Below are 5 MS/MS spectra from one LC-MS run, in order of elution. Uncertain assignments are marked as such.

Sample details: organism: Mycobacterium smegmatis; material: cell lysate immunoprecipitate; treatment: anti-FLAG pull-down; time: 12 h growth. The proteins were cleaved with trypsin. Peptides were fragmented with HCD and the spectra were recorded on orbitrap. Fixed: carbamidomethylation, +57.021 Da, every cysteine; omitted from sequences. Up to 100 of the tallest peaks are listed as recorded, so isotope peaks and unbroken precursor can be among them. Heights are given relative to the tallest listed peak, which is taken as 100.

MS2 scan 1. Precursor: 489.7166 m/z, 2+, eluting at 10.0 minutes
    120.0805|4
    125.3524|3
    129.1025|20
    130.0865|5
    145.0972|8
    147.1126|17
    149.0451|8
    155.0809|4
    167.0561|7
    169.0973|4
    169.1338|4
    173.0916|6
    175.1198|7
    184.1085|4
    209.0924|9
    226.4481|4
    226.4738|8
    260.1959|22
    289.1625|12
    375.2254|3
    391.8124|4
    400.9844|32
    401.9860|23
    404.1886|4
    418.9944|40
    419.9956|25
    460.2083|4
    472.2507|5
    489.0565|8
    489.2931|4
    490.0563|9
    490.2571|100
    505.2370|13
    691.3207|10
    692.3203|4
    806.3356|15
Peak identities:
| m/z | ion |
|---|---|
| 145.10 | a2 |
| 155.08 | b2-H2O |
| 173.09 | b2 |
| 175.12 | y1 |
| 289.16 | y2 |
| 404.19 | y3 |
| 505.24 | y4 |
| 691.32 | y5 |
| 692.32 | y5 13C |
| 806.34 | y6 |
Proposed peptide: ATDWTDNR
Estimated confidence: 0.98
PTMs: none | Mass error: -1.7 ppm | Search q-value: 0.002

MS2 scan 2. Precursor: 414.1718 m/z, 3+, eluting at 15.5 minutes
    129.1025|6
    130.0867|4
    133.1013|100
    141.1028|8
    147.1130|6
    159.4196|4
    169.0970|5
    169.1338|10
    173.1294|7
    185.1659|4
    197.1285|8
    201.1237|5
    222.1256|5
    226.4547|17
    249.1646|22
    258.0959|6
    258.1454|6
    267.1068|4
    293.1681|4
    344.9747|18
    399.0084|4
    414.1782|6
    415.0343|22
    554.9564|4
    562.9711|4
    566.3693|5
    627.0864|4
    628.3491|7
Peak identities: no assignments
Proposed peptide: no reliable match

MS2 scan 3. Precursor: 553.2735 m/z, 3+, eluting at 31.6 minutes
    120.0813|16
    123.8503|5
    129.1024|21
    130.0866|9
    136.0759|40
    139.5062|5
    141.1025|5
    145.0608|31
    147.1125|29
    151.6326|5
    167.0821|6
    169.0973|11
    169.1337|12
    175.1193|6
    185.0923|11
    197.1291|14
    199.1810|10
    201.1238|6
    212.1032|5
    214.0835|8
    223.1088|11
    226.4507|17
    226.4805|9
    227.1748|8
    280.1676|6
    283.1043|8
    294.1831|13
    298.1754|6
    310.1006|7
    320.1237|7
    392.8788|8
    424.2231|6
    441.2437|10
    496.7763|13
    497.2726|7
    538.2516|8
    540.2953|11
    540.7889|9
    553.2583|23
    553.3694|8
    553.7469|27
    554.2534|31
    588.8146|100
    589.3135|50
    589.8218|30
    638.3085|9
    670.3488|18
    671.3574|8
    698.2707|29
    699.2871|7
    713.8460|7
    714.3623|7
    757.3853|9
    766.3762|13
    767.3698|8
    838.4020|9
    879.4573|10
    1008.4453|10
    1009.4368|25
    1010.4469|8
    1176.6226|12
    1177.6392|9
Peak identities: no assignments
Proposed peptide: no peptide assigned

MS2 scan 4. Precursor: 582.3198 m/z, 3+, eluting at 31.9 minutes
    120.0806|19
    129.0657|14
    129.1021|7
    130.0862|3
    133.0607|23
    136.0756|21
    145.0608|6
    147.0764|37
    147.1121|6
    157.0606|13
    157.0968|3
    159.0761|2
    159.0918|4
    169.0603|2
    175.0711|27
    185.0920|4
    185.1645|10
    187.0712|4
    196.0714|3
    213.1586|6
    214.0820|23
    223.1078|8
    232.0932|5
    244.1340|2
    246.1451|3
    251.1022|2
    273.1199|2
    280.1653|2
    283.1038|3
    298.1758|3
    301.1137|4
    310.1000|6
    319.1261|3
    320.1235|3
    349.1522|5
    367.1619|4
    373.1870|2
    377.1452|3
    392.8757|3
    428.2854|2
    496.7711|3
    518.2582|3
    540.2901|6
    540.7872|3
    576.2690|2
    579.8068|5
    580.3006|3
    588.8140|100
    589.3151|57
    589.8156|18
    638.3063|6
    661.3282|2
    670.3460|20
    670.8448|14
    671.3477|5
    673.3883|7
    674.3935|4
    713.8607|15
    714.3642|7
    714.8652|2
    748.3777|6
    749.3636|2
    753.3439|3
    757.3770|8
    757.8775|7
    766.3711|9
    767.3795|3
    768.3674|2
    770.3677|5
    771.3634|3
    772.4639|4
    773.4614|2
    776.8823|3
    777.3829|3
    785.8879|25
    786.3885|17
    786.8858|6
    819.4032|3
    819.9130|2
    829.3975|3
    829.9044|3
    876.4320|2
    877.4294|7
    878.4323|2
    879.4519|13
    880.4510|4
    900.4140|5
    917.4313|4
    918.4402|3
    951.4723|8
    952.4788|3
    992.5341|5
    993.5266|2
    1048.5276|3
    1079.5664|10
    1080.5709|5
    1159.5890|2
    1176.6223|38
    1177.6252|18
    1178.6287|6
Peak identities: no assignments
Proposed peptide: no reliable match

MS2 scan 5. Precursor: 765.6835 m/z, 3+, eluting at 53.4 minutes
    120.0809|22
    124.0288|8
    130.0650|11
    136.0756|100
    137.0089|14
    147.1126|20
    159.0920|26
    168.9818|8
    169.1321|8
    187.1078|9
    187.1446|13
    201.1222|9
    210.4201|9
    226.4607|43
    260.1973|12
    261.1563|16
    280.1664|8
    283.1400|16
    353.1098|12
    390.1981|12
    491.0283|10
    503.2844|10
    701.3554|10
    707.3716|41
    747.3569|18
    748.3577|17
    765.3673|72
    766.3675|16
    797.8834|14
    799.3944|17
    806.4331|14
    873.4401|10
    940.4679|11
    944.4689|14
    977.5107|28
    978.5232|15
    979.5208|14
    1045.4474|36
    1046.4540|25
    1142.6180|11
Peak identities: no assignments
Proposed peptide: none found